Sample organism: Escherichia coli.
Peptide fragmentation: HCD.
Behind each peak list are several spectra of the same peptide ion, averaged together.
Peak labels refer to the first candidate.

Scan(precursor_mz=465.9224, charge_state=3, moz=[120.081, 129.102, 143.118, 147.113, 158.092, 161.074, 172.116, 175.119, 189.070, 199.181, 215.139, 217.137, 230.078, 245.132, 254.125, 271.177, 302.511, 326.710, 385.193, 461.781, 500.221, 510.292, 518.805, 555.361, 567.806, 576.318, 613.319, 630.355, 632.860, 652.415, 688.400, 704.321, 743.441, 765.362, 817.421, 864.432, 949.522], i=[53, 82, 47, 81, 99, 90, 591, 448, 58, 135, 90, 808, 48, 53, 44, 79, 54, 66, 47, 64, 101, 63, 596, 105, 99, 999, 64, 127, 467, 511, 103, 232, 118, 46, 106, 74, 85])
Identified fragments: y1-17 158.092, y1 175.119, a2 217.137, int. DN 230.078, b2 245.132, y2-17 271.177, y6(2+) 326.710, int. NNR 385.193, y8(2+) 461.781, int. DNNR 500.221, y9-17(2+) 510.292, y9(2+) 518.805, y5 555.361, y10-17(2+) 567.806, y10(2+) 576.318, y11(2+) 632.860, y6 652.415
Leading candidate: MIDNNRPPAVLR
Probability: 99%
Modifications: none; Chemical formula: C59H102N20O17S; Calculated mass: 1394.7453 Da; Explained intensity: 67%; Backbone bonds with an ion: 7 of 11; Protein: Fructose-bisphosphate aldolase class 1 (fbaB, P0A991); Organism: Escherichia coli; Stretches of unproven order: N5-R6, P8-L11